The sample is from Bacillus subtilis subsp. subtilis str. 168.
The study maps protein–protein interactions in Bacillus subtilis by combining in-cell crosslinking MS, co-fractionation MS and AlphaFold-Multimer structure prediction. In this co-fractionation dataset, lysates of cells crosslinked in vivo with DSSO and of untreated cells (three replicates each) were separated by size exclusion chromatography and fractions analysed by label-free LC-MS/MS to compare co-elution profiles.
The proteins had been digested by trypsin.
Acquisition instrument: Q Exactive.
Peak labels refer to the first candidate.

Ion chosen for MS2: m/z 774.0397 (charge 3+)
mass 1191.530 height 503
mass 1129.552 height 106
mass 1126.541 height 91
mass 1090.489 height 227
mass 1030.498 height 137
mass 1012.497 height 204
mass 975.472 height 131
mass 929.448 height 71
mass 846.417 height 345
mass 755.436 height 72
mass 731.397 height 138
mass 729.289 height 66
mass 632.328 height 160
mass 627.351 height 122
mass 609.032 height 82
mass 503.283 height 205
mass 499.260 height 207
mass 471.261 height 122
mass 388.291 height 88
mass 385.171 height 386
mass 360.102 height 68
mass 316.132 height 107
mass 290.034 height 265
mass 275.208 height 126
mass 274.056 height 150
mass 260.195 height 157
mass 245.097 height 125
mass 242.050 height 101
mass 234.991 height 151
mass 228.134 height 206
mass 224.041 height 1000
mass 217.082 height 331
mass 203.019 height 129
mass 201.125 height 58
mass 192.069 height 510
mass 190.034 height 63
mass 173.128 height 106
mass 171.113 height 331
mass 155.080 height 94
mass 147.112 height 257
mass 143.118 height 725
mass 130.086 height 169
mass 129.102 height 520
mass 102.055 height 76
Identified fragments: y1 (147.112); y2 (260.195); y4 (503.283); y5 (632.328); y6 (731.397); y7 (846.417); y8 (975.472); y9 (1090.489); y10 (1191.530); b2 (171.113); b3 (228.134); b9 (929.448); b10 (1030.498); b11 (1129.552); y1-H2O (129.102); y1-NH3 (130.086); b10-H2O (1012.497); a2 (143.118); internal TV-CO (173.128); internal TV (201.125); internal DT (217.082); internal DED (360.102); imm(E) (102.055)
Top candidate: GLGIEKDDTTVTDEDVQ[+0.9840]NELK
ID confidence: probable
Next best: GLGIEKDDTTVTDEDVQN[+0.9840]ELK (unlikely)
Modified residues: deamidation on Q17 | Molecular formula: C96H158N24O42 | Matched intensity: 56% | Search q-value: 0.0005 | Source protein: Trigger factor (tig, P80698) | Location: 123-143 | Protein's organism: Bacillus subtilis | Observed mass: 2319.097 Da | Residues the ladder does not order: G1-L2, I4-T9, N18-E19